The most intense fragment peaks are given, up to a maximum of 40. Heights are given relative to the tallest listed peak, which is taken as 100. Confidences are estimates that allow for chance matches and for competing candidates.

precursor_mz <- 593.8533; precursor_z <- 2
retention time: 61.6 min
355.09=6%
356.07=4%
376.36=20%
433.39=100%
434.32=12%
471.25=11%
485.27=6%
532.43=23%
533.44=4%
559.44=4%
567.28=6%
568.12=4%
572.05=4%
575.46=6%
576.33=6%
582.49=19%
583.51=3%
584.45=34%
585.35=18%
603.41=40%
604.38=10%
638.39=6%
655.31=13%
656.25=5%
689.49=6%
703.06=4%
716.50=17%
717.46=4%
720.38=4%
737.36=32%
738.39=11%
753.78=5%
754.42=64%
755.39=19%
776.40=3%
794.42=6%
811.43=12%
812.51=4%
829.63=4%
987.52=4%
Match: NNELIAVGK[TMT6plex]
Estimated confidence: 99%
Modified residues: a TMT 6/10/11-plex tag on K9
Calculated monoisotopic mass: 1185.6920 Da
Explained intensity: 74%
Cleavages seen: 6 of 8
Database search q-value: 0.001
Species: Homo sapiens
Order taken from the database: N1-E3
Peak assignments: y1 = 376.36, y2 = 433.39, y2 M+1 = 434.32, b4 = 471.25, y3 = 532.43, y3 M+1 = 533.44, b5-NH3 = 567.28, y4 = 603.41, y4 M+1 = 604.38, b6-NH3 = 638.39, b6 = 655.31, b6 M+1 = 656.25, y5 = 716.50, y5 M+1 = 717.46, b7-NH3 = 737.36, b7-NH3 M+1 = 738.39, b7 = 754.42, b7 M+1 = 755.39, b8-NH3 = 794.42, b8 = 811.43, y6 = 829.63

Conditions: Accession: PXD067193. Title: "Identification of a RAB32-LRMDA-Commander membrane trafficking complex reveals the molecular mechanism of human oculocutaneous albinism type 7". The sample was obtained from Homo sapiens. Recorded for this sample: material: GFP-trap pulldown from cultured cells; treatment: GFP-trap pull-down; method: TMT 10plex, high-pH fractionated, SPS-MS3, Proteome Discoverer result file. Protease: trypsin. Fragmentation | CID. Fragments were measured at unit resolution, so match them within 0.5 m/z.